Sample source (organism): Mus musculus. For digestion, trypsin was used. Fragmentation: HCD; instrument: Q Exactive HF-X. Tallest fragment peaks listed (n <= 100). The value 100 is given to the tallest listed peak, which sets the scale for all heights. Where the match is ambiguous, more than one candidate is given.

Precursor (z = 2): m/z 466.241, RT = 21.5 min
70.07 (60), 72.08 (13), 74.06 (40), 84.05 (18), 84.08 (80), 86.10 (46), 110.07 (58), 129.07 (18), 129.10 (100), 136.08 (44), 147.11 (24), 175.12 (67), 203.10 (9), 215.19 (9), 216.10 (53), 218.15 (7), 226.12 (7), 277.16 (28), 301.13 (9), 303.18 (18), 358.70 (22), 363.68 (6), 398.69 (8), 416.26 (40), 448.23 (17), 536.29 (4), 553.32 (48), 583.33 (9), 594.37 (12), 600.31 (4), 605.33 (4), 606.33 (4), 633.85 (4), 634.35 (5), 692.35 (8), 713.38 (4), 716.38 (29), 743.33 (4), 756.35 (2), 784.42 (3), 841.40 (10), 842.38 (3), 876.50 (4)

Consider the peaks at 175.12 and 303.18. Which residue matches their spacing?
Here the gap is 128.06, a match for glutamine (Q) with its residue mass of 128.06.

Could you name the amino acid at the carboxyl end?
Arginine (R)

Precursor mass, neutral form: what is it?
It comes to 930.467 Da, via (m/z − 1.00728) × 2.

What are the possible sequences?
TNYHLQR (0.98)

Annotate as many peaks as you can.
175.12 (y1+), 110.07 (imm(H)), 216.10 (b2+), 553.32 (y4+), 86.10 (imm(L/I)), 136.08 (imm(Y)), 74.06 (a1+), 416.26 (y3+), 716.38 (y5+), 277.16 (y4++), 358.70 (y5++), 84.05 (imm(Q-NH3)), 303.18 (y2+), 301.13 (internal-YH)

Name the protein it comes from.
Zinc finger protein 148 (Znf148, Q61624), residues 182 to 188 (other genes whose proteins hold it: 2).

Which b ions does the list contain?
b2.

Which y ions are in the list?
y1, y2, y3, y4 and y5.

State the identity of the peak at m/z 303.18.
m/z 303.18 is y2+: the last 2 residues (QR), charge 1+.